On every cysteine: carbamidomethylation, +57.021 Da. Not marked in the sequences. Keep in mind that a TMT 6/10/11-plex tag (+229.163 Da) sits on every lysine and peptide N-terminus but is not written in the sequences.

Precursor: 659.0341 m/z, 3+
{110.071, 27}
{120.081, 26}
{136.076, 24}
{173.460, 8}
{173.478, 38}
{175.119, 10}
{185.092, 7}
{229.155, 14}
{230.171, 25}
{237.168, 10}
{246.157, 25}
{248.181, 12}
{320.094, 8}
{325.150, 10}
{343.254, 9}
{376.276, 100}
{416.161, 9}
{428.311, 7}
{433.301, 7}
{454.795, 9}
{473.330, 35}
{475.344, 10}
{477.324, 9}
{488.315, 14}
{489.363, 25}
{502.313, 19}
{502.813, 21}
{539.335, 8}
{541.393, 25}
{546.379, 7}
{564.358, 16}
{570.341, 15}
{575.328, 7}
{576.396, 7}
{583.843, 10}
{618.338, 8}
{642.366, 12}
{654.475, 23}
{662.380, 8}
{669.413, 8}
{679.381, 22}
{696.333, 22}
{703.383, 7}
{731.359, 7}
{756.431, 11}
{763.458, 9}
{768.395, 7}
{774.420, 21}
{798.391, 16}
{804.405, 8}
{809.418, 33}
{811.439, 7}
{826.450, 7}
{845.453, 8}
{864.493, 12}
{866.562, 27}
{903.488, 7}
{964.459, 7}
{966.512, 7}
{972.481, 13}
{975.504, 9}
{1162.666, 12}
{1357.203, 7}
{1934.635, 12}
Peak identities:
- 110.071: immonium H
- 120.081: immonium F
- 136.076: immonium Y
- 175.119: y1
- 230.171: cleaved tag
- 246.157: y2
- 416.161: int DHY
- 428.311: b2
- 502.313: b7++
- 502.813: b7++ 13C
- 541.393: b3
- 583.843: b8++
- 654.475: b4
- 696.333: y6
- 809.418: y7
- 866.562: b6
- 972.481: y8
Sequences that fit:
* VVIIPDHYIFTSDAR 0.99
Modified residues: only the fixed ones; Precursor mass error: +1.4 ppm; Explained intensity: 36%; Bond coverage: 9 of 14; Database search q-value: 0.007; Protein match: Aconitase/3-isopropylmalate dehydratase large subunit alpha/beta/alpha domain-containing protein (CHLRE_01g004500v5, A8JG03); Residues: 105-119; Organism: Chlamydomonas reinhardtii; Neutral mass: 1974.080 Da

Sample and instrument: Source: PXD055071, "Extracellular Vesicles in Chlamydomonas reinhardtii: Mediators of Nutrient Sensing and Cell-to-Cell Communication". Origin (species): Chlamydomonas reinhardtii. The study examines extracellular vesicles released by the green microalga Chlamydomonas reinhardtii at different growth stages and under nitrogen depletion. EV proteomes were compared across logarithmic growth, nitrogen depletion and plateau (stationary) stage cultures, each in triplicate. Recorded for this sample: material: extracellular vesicles from culture medium. The protein sample was treated with trypsin for digestion. Instrument used: Orbitrap Fusion. Fragmentation used: HCD.